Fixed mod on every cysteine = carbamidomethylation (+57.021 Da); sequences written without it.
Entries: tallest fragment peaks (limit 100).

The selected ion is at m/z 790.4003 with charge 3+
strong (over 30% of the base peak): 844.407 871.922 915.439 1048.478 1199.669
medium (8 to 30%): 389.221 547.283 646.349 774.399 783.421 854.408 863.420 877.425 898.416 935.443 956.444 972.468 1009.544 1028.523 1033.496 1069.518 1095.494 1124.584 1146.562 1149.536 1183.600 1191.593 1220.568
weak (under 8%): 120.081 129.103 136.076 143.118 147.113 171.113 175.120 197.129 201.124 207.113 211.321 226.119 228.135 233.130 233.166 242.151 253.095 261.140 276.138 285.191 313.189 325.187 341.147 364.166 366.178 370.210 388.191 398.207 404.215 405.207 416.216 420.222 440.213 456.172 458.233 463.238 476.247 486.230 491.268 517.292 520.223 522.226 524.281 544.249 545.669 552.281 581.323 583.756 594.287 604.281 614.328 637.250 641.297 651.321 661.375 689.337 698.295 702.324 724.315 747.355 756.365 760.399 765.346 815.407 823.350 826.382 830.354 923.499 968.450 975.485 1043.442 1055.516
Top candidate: AVAAGLGSPQDDYDIIHVAGTNGK
ID confidence: 99%
Modifications: none; Elemental formula: C102H161N29O36; Monoisotopic mass: 2368.1659 Da; Mass error: +5.6 ppm; Explained intensity: 19%; Protein match: Bifunctional protein FolC subfamily protein (BN1205_018620, B9Q6A0); Protein positions: 33-56; Organism: Toxoplasma gondii; Observed mass: 2368.179 Da; Residues the ladder does not order: A1-V2, L6-G7, P9-H17, G20-G23
Fragment ions: 129.10 (y1-H2O), 136.08 (imm Y), 143.12 (a2), 147.11 (y1), 171.11 (b2), 228.14 (GLG internal), 242.15 (b3), 285.19 (a4), 313.19 (b4), 341.15 (PQD internal), 370.21 (b5), 456.17 (PQDD internal), 458.23 (y5-H2O), 476.25 (y5), 547.28 (y6), 646.35 (y7), 871.92 (y16 2+), 915.44 (y17 2+), 935.44 (y18-NH3 2+), 1055.52 (y21-H2O 2+)

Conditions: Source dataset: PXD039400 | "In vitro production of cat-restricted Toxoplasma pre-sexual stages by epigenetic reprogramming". The study's record names Homo sapiens and Toxoplasma gondii RH. Recorded for this sample: strain: RH AP2XII-1 mAID / AP2XI-2 mAID; material: infected human foreskin fibroblast cells; genotype: AP2XII-1 and AP2XI-2 conditional double knockdown (auxin-inducible degron); treatment: indole-3-acetic acid (AP2 depletion); time: 48 h; medium: DMEM with 10% fetal bovine serum. Peptides were produced with trypsin as the protease. The instrument in this experiment was Q Exactive HF.